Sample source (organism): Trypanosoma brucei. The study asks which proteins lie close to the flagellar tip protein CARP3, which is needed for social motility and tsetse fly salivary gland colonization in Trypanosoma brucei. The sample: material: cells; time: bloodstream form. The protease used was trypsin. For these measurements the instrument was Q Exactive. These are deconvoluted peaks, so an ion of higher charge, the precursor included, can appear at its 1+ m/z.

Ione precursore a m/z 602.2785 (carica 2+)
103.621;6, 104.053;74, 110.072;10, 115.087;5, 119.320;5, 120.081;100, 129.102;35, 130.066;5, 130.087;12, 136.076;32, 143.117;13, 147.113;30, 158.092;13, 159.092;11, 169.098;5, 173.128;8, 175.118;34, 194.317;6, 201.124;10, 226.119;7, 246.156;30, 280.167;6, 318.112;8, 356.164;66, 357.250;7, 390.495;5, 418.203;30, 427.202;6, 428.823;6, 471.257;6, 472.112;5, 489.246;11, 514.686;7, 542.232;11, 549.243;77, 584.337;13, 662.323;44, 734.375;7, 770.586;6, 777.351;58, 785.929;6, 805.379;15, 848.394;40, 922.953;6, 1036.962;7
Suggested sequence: [-17.0265]-QLMADIMNER (prob. 99%)
Formula: C49H82N14O17S2
Calculated mass: 1202.5424 Da
Precursor mass error: +0.1 ppm
Matched intensity: 51%
Bonds covered: 6 of 9
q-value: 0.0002
Peak identities:
m/z 175.12: y1
m/z 418.20: y3
m/z 549.24: y4
m/z 662.32: y5
m/z 777.35: y6
m/z 848.39: y7
m/z 356.16: b3
m/z 427.20: b4
m/z 542.23: b5
m/z 158.09: y1-17
m/z 318.11: int(MAD)
m/z 104.05: immonium M